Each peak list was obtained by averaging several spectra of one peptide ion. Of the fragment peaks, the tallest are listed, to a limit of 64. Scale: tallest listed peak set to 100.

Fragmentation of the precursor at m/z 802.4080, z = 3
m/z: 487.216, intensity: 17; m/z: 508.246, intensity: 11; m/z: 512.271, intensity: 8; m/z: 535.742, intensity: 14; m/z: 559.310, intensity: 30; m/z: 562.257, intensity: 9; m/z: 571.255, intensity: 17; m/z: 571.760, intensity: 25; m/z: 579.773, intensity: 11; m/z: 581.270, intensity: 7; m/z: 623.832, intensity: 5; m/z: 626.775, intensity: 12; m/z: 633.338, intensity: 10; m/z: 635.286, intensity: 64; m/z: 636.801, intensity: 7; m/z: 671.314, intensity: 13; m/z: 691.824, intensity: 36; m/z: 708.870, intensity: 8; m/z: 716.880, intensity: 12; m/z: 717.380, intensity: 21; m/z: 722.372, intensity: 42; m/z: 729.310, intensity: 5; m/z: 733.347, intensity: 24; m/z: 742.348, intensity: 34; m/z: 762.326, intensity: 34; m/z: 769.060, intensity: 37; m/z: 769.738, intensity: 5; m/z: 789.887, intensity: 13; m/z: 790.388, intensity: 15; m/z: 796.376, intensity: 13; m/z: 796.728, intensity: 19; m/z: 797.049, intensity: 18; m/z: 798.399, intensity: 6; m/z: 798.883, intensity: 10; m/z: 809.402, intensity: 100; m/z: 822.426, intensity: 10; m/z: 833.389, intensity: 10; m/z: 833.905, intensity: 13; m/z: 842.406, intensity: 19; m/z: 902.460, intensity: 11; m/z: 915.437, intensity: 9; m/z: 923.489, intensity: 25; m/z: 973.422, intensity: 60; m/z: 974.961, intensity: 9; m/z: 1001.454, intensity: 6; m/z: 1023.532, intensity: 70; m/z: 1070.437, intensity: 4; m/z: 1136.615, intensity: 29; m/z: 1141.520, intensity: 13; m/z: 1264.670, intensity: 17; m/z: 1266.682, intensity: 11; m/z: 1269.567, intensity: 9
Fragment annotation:
487.216  b8 2+
508.246  internal PNPAQ
512.271  y9 2+
535.742  b9 2+
559.310  y5
562.257  b4
571.255  b10 2+
623.832  y11-H2O 2+
626.775  b11-NH3 2+
635.286  b11 2+
691.824  b12 2+
716.880  y13 2+
717.380  y13 2+ isotope
722.372  y6
733.347  b13-H2O 2+
742.348  b13 2+
762.326  b6
789.887  b14-H2O 2+
790.388  b14-NH3 2+
796.728  precursor-NH3 3+
797.049  precursor-NH3 3+ isotope
798.883  b14 2+
809.402  y7
822.426  y15 2+
833.389  b15-H2O 2+
833.905  b15-NH3 2+
842.406  b15 2+
915.437  b16-NH3 2+
973.422  b8
1023.532  y9
1136.615  y10
1141.520  b10
1264.670  y11
1269.567  b11
Match: FREEAEPNPAQITLSYTVSPR 99%
PTMs: none; Formula: C106H165N29O35; Calculated mass: 2404.2023 Da; Bonds covered: 11 of 20

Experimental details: The sample originates from Zea mays. Fragmentation was done with CID.